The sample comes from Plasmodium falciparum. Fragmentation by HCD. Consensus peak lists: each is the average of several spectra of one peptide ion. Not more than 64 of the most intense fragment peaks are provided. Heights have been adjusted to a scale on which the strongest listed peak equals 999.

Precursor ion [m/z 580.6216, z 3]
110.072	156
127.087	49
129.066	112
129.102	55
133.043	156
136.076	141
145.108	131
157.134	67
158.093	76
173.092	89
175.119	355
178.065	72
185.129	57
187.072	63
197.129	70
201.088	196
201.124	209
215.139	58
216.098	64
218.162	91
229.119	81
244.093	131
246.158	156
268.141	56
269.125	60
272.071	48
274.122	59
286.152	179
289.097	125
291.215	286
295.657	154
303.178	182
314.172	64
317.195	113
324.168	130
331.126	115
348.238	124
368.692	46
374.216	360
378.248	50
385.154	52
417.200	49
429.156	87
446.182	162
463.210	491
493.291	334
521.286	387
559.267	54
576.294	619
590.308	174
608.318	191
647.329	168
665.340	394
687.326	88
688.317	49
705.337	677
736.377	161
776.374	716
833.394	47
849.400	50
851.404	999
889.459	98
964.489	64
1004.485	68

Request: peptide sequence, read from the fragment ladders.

At charge 3+, a precursor m/z of 580.6216 gives a neutral mass of 1738.843 Da.

y-ion series, C-terminus onward, starting at 19.018 (water plus a proton):
y1 175.119: +156.101 = R
y2 303.178: +128.059 = Q
y ion 463.210: +160.032 = a gap, perhaps C + G
y ion 576.294: +113.084 = L/I
y ion 705.337: +129.043 = E
y ion 776.374: +71.037 = A
y ion 889.459: +113.085 = L/I
y ion 1004.485: +115.026 = D
From the final y ion to the whole peptide (MH+): 735.37 = an unread stretch

b-ion ladder, read starting at the N-terminus, from a single proton (1.007):
b1 246.158: +245.151 = T with the terminal +144.10
b2 317.195: +71.037 = A
b3 374.216: +57.021 = G
b4 521.286: +147.070 = F
b5 608.318: +87.032 = S
b6 665.340: +57.022 = G
b7 736.377: +71.037 = A
b8 851.404: +115.027 = D
b9 964.489: +113.085 = L/I

So far the sequence reads (+144.10)-TAGFSGADLAEL<gap 160.032>QR, with masses in place of the unread parts. Read L as L or I.

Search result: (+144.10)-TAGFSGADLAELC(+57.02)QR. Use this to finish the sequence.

C(+57.02) accounts for the 160.032 gap (calc. 160.031).
Total: 1738.843 Da calculated, 1738.843 Da from the precursor.

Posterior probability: 99%
What each peak is: AG internal 129.066, imm C(cam) 133.043, tag ion 145.108, LA-CO internal 157.134, y1-NH3 158.093, AE-CO internal 173.092, y1 175.119, LA internal 185.129, AD internal 187.072, AE internal 201.088, DL-CO internal 201.124, SGA internal 216.098, a1 218.162, DL internal 229.119, GAD internal 244.093, b1 246.158, LC(+57.02) internal 274.122, y2-NH3 286.152, C(+57.02)Q internal 289.097, y2 303.178, LAE internal 314.172, b2 317.195, SGAD internal 331.126, b3 374.216, y3-NH3 446.182, y3 463.210, a4 493.291, b4 521.286, y4-NH3 559.267, y4 576.294, b5-H2O 590.308, b5 608.318, b6-H2O 647.329, b6 665.340, y5-H2O 687.326, y5-NH3 688.317, y5 705.337, b7 736.377, y6 776.374, b8-H2O 833.394, b8 851.404, y7 889.459, b9 964.489, y8 1004.485